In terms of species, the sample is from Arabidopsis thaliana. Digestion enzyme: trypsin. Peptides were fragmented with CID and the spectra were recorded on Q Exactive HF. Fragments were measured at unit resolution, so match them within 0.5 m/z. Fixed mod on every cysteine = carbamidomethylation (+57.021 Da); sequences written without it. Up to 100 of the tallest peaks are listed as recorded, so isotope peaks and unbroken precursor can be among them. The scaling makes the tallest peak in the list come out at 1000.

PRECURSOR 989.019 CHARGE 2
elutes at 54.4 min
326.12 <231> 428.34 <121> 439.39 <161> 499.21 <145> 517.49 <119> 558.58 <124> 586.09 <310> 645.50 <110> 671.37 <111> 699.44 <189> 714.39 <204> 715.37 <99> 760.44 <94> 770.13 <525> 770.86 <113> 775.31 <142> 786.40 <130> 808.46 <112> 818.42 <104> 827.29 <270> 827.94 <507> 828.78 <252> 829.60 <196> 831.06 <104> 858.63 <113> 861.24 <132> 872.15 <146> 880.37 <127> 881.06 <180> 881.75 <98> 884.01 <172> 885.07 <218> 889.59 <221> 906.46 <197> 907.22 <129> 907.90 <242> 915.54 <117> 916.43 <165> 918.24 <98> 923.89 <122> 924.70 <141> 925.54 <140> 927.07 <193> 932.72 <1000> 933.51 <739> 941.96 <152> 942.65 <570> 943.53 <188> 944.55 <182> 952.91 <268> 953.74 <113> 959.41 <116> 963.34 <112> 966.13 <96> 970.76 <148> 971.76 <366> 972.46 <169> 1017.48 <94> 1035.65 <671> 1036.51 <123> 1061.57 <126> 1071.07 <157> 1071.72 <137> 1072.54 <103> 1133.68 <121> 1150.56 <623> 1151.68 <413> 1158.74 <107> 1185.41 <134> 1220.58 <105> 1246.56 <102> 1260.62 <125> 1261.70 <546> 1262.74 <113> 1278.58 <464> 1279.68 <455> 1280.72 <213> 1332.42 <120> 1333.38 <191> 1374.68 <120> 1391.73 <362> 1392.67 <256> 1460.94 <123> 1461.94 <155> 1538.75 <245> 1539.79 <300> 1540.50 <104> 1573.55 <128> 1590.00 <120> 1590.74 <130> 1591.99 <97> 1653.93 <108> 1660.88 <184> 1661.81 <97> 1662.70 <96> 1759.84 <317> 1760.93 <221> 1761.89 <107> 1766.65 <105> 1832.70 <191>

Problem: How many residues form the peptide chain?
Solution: Number of residues: 17.

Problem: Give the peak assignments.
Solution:
645.50  y6
906.46  y8 +NF
1035.65  y9 +E
1150.56  y10 +D
1278.58  y11 +Q
1391.73  y12 +L
1538.75  y13 +F
770.13  y13²⁺
1653.93  y14 +D
884.01  y15²⁺ +L
932.72  y16²⁺ +P
439.39  b4
586.09  b5 +F
699.44  b6 +L
942.65  b8 +QD
1185.41  b10 +EN
1660.88  b14
1759.84  b15 +V
499.21  y5-H2O
1017.48  y9-H2O
1260.62  y11-H2O
1374.68  y12-NH3
671.37  a6
827.29  b7 or y14²⁺
943.53  b8+i
1036.51  y9+i
1151.68  y10+i
1279.68  y11+i
1392.67  y12+i
1661.81  b14+i
1760.93  b15+i

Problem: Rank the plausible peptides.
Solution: IPLDFLQDENFKEAVAK
Reliability: confident, 99%

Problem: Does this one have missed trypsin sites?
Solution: 1 skipped, after K12.

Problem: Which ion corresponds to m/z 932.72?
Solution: The annotation at m/z 932.72 is y16²⁺, which stands for the last 16 residues (PLDFLQDENFKEAVAK), charge 2+.

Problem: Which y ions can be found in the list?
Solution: y6, y8, y9, y10, y11, y12, y13, y14, y15 and y16.

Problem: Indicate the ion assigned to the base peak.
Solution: m/z: 932.72 | Ion: y16²⁺ | Description: the last 16 residues (PLDFLQDENFKEAVAK), charge 2+